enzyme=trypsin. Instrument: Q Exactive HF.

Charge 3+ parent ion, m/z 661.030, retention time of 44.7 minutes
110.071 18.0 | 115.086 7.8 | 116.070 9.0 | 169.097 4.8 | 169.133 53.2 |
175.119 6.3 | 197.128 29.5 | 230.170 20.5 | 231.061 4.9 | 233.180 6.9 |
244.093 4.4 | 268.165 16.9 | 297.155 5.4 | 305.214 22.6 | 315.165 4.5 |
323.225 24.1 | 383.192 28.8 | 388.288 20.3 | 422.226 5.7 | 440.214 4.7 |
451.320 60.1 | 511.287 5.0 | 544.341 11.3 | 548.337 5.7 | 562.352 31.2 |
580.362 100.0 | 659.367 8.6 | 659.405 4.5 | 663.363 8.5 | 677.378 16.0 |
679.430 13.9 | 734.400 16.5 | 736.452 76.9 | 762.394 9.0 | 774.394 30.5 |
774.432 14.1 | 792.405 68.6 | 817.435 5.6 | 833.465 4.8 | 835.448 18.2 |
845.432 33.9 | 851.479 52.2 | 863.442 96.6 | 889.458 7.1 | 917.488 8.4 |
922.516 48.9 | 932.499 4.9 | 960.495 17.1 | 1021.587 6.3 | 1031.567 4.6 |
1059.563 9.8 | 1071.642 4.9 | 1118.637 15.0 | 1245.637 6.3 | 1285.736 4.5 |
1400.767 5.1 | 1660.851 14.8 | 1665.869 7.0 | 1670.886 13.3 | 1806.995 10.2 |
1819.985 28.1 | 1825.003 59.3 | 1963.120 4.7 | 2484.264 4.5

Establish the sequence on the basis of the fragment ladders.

The precursor appears at m/z 661.030 with charge 3+; its neutral mass is 1980.068 Da.

From a start of water plus a proton (19.018), the y ions read from the C-terminal end:
y1 451.320: +432.302 = K(+304.21)
y2 580.362: +129.042 = E
y3 679.430: +99.068 = V
y4 736.452: +57.022 = G
y5 851.479: +115.027 = D
y6 922.516: +71.037 = A
y7 1021.587: +99.071 = V
y8 1118.637: +97.050 = P
What is left from the last y ion to MH+: 862.44 = an open gap

The b ladder begins at 1.007 (a proton) and is read from the N-terminus:
b2 562.352: +561.345 = a gap, perhaps E + K(+304.21)
b3 677.378: +115.026 = D
b4 792.405: +115.027 = D
b5 863.442: +71.037 = A
b6 960.495: +97.053 = P
b7 1059.563: +99.068 = V
b ion 1245.637: +186.074 = a gap, perhaps W, or A + D, or E + G

What the steps support is {561.345}DDAPVADGVEK[+304.2071]; they leave the rest open.

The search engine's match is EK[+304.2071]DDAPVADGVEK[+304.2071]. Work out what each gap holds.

561.345: EK[+304.2071], 561.345 by calculation
Total: 1980.066 Da calculated, 1980.068 Da from the precursor.

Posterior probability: 0.99
Explained peaks:
y1 451.320
y2 580.362
y3 679.430
y4 736.452
y5 851.479
y6 922.516
y7 1021.587
y8 1118.637
b2 562.352
b3 677.378
b4 792.405
b5 863.442
b6 960.495
b7 1059.563
b9 1245.637
y5-H2O 833.465
b2-H2O 544.341
b3-H2O 659.367
b4-H2O 774.394
b5-H2O 845.432
a5 835.448
a6 932.499
a7 1031.567
internal AP 169.097
internal PV-CO 169.133
internal PV 197.128
internal DD 231.061
internal ADG 244.093
internal APV 268.165
internal DAPV 383.192
internal PVADG 440.214
internal K[+304.2071]D 548.337
internal K[+304.2071]DD 663.363
internal K[+304.2071]DDA 734.400
whole tag 305.214